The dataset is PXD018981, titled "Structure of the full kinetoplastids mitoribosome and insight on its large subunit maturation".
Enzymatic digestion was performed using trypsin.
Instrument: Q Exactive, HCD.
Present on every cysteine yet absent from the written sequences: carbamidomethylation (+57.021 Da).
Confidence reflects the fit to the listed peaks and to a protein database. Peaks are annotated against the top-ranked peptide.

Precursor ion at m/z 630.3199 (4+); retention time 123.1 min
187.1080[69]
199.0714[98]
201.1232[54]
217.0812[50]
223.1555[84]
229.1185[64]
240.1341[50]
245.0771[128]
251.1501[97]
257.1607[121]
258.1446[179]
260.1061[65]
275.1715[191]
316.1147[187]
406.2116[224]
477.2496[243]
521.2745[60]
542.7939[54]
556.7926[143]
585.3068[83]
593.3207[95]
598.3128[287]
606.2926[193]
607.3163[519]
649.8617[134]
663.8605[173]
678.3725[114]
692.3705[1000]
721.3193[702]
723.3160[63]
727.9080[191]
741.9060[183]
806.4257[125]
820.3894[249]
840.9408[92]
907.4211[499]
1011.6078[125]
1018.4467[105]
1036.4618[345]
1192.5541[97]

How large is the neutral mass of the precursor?
It is 2517.250 Da, since (m/z − 1.00728) × 4 gives that value.

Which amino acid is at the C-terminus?
K (lysine).

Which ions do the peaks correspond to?
b14++ at 692.3705, y6 at 721.3193, b12++ at 607.3163, y8 at 907.4211, y9 at 1036.4618, b12-H2O++ at 598.3128, y7 at 820.3894, y4 at 477.2496, y3 at 406.2116, y5 at 606.2926, y2 at 275.1715, int. DEA at 316.1147, b15++ at 741.9060, y2-NH3 at 258.1446, b13++ at 663.8605, b11++ at 556.7926, int. DE at 245.0771, b16++ at 806.4257, y2-H2O at 257.1607, y9-H2O at 1018.4467, int. ES-H2O at 199.0714, y11 at 1192.5541, b17-H2O++ at 840.9408, int. SV at 187.1080, int. MQ at 260.1061, int. VE at 229.1185, b10++ at 521.2745, int. VE-CO at 201.1232, int. ES at 217.0812

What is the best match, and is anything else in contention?
ARRPPMGAGFATLGVESVDEAMQK
Confidence: 0.99

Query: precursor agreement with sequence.
Error +1.5 ppm vs. calculated m/z 630.3190.

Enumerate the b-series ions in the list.
b10, b11, b12, b13, b14, b15 and b16.

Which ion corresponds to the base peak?
m/z 692.3705 is b14++: the first 14 residues (ARRPPMGAGFATLG), charge 2+.